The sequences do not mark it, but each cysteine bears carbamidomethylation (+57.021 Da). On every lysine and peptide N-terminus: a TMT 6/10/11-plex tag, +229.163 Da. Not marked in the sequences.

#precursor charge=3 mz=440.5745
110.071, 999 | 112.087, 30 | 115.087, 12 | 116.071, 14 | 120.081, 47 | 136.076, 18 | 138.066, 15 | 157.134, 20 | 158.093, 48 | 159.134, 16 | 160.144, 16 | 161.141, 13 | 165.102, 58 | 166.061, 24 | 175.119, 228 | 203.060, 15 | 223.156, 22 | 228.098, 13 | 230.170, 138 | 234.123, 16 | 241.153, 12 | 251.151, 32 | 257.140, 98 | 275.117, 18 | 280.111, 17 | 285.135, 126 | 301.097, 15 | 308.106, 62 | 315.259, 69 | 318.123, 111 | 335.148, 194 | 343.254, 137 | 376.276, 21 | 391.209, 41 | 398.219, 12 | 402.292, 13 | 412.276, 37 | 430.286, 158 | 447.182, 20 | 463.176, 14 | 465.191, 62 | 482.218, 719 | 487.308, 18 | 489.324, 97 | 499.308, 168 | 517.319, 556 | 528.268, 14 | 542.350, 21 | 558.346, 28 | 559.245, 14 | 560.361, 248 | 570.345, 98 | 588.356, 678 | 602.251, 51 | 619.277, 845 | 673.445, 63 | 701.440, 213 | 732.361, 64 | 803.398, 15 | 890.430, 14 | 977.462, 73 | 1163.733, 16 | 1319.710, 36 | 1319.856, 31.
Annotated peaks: 175.119 (y1 +R); 335.148 (y2 +C); 482.218 (y3 +F); 619.277 (y4 +H); 732.361 (y5 +L); 803.398 (y6 +A); 890.430 (y7 +S); 977.462 (y8 +S); 343.254 (b1 +I); 430.286 (b2 +S); 517.319 (b3 +S); 588.356 (b4 +A); 701.440 (b5 +L); 158.093 (y1-NH3); 318.123 (y2-NH3); 465.191 (y3-NH3); 602.251 (y4-NH3); 412.276 (b2-H2O); 499.308 (b3-H2O); 570.345 (b4-H2O); 315.259 (a1); 402.292 (a2); 489.324 (a3); 560.361 (a4); 673.445 (a5); 1319.710 (p); 223.156 (internal LH-CO); 251.151 (internal LH); 257.140 (internal HF-CO); 280.111 (internal FC-CO); 285.135 (internal HF); 308.106 (internal FC); 398.219 (internal LHF); 110.071 (imm H); 112.087 (imm R-NH3); 120.081 (imm F); 230.170 (tag ion)
Top hit: ISSALHFCR
P(correct): 99%
Competing matches: none close
PTMs: only the fixed ones; Formula: C55[13C]4H95N16[15N]O15S; Theoretical neutral mass: 1318.7019 Da; Error: -0.2 ppm; Cleavages seen: 8 of 8; Organism: Homo sapiens; Stretches of unproven order: none

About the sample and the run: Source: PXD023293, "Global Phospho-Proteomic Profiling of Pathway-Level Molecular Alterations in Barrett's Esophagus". Taxon: Homo sapiens. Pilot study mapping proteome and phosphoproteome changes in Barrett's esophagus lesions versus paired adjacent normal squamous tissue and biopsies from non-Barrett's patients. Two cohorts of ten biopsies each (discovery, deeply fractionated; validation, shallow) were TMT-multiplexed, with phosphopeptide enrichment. Experimental condition: material: esophageal biopsy; multiplexed: Barrett's esophagus, paired adjacent normal and non-Barrett's control biopsies. Digestion was done with trypsin. The instrument in this experiment was Q Exactive HF-X. These are deconvoluted peaks, so an ion of higher charge, the precursor included, can appear at its 1+ m/z.